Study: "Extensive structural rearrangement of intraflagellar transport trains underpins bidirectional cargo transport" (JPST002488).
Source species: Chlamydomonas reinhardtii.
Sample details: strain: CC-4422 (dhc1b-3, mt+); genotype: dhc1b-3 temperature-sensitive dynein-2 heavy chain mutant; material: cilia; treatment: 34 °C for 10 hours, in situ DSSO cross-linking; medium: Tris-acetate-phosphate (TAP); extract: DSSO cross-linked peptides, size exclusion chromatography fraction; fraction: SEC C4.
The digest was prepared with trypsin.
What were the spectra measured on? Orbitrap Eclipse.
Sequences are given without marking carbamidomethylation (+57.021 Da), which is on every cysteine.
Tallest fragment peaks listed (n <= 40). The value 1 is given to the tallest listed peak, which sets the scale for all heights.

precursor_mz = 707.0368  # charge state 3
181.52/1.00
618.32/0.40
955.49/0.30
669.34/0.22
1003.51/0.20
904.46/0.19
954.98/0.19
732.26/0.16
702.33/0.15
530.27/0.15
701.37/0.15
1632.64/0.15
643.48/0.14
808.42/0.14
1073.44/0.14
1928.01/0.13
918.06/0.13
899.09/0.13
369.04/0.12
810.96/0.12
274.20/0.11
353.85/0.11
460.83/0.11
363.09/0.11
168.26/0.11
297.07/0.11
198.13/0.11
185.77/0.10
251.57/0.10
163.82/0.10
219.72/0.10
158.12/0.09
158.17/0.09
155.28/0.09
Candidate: IPTGCRPLSAFSTLSSATPR
Certainty: 60%
Alternative assignments: none
Measured neutral mass: 2118.089 Da
Fragment matches:
618.32: y6
904.46: y17^2
954.98: y18^2
1003.51: y19^2
669.34: y19^3
701.37: parent-17^3
955.49: y18^2+i